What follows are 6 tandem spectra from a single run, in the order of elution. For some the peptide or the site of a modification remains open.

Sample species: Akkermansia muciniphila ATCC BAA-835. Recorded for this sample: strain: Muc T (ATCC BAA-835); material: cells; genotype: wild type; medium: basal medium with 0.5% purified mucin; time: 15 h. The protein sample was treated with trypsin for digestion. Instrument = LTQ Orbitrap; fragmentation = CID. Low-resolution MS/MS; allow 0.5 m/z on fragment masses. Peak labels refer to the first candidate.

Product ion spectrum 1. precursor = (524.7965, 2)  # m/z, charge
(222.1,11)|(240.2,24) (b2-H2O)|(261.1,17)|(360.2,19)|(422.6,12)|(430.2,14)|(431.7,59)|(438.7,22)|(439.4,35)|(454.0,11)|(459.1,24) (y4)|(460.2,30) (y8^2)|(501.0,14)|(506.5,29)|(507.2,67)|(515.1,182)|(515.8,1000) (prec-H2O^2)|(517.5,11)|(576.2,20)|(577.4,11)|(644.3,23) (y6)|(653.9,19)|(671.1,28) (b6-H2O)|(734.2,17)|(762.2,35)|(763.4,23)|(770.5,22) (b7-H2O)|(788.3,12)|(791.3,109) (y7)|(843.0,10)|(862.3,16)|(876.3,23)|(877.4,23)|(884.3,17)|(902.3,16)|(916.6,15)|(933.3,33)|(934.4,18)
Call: EKFNAVVNK
Estimated confidence: 0.95
Formula: C47H77N13O14
Backbone bonds with an ion: 4 of 8

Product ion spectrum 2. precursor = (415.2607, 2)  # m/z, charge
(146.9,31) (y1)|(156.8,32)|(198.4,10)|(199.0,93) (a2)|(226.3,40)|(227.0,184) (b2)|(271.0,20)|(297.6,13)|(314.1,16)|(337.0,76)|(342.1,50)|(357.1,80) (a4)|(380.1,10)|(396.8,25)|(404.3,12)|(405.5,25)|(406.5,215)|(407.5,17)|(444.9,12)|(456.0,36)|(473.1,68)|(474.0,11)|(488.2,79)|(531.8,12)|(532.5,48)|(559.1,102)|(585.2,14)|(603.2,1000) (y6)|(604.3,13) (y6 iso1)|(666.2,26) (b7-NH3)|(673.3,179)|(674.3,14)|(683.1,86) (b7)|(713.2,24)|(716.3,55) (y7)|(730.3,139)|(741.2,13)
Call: LLASQGIK
Estimated confidence: 0.80

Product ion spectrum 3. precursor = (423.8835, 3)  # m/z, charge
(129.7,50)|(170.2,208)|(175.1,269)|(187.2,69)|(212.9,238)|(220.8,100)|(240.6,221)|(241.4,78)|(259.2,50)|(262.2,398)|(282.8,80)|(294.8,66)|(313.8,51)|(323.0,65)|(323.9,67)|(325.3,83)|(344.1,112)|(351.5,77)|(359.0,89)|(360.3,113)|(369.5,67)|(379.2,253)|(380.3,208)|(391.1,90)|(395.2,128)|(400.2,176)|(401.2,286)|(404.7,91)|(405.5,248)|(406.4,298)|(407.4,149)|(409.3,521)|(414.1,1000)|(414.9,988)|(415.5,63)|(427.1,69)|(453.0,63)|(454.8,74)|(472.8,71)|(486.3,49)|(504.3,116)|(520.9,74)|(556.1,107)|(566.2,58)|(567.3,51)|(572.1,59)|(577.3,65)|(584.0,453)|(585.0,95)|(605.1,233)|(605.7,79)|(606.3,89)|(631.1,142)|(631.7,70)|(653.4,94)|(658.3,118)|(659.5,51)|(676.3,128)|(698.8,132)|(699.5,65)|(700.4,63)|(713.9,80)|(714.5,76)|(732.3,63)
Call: no peptide assigned

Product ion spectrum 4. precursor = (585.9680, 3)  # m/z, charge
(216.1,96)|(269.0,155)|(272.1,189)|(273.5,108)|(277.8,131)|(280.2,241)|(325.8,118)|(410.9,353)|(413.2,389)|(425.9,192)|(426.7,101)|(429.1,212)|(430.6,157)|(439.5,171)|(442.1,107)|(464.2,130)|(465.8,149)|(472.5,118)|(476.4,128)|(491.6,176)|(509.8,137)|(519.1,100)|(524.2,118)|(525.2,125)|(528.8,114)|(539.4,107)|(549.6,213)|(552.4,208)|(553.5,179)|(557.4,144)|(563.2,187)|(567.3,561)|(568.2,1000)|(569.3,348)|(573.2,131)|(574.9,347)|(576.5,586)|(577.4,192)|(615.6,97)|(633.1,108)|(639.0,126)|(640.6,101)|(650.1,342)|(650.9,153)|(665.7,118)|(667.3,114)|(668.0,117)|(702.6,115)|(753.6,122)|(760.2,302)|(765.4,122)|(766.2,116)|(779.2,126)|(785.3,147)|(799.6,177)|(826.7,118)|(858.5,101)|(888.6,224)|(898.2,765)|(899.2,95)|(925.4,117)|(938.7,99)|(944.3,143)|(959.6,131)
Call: no reliable match

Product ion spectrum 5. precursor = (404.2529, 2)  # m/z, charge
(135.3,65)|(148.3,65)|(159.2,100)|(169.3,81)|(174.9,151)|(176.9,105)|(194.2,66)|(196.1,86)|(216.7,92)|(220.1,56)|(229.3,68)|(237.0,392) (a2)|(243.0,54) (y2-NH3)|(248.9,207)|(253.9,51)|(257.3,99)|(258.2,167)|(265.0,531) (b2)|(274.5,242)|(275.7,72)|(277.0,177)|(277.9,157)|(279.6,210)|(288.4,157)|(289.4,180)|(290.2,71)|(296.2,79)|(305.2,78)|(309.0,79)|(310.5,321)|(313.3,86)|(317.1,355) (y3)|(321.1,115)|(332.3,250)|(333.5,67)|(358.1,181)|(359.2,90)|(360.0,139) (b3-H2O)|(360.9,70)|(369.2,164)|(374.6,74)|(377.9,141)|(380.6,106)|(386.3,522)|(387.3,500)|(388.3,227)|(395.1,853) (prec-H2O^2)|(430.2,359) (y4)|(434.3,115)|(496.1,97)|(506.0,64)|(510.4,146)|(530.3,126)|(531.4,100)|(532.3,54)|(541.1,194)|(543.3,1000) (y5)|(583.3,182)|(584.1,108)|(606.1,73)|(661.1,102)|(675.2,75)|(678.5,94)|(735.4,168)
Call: TYLIGIK
Estimated confidence: 0.50

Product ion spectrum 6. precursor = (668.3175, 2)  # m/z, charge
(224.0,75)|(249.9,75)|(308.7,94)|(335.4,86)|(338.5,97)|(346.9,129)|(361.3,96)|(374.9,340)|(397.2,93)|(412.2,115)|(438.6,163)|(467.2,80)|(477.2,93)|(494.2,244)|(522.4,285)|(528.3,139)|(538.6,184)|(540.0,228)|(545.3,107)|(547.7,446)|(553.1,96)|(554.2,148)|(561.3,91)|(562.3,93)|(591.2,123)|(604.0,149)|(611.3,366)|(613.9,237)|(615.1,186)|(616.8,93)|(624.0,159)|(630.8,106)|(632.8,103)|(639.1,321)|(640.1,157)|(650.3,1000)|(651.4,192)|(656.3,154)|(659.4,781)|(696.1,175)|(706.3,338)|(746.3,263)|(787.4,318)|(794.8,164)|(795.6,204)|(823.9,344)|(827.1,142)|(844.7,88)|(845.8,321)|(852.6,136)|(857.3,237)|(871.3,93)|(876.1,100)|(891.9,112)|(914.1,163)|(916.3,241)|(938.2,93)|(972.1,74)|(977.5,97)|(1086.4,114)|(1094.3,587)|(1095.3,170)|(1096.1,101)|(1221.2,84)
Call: no reliable match